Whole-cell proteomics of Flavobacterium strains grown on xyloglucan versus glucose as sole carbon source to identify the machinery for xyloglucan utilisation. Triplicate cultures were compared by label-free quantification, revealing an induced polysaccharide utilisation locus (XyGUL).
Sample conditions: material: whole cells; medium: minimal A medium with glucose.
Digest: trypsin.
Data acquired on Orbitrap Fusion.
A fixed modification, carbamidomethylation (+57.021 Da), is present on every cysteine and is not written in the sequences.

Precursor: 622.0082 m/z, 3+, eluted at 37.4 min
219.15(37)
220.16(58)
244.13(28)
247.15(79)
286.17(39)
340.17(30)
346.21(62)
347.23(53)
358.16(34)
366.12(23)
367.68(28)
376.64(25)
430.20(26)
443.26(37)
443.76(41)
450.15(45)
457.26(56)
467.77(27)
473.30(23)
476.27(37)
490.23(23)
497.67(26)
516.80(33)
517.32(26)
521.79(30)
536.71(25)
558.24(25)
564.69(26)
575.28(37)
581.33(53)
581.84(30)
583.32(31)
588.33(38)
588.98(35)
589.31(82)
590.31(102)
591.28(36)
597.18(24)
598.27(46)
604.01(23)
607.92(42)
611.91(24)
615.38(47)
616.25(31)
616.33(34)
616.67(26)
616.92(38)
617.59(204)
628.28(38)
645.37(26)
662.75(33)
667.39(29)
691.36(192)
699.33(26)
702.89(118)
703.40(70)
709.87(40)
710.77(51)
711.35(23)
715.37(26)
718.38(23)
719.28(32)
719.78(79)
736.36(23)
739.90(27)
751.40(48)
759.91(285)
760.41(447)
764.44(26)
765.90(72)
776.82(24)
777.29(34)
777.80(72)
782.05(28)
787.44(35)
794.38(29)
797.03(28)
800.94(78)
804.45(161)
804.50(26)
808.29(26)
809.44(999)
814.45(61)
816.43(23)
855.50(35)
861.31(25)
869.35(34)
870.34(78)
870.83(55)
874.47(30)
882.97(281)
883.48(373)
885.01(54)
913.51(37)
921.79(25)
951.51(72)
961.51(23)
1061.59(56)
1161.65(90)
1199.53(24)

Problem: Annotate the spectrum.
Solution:
m/z 347.23: y3
m/z 476.27: y4
m/z 590.31: y5
m/z 691.36: y6
m/z 804.45: y7
m/z 951.51: y8
m/z 1161.65: y10
m/z 581.33: y10^2
m/z 645.37: y11^2
m/z 702.89: y12^2
m/z 759.91: y13^2
m/z 809.44: y14^2
m/z 882.97: y15^2
m/z 588.98: y15^3
m/z 247.15: b2
m/z 346.21: b3
m/z 575.28: b5
m/z 913.51: b8
m/z 457.26: b8^2
m/z 751.40: y13-17^2
m/z 800.94: y14-17^2
m/z 874.47: y15-17^2
m/z 521.79: b9-18^2
m/z 219.15: a2
m/z 616.33: prec-17^3
m/z 244.13: int DK
m/z 760.41: y13^2+i
m/z 883.48: y15^2+i

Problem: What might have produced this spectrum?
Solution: VFVNDKPLFLTNEISK [99%]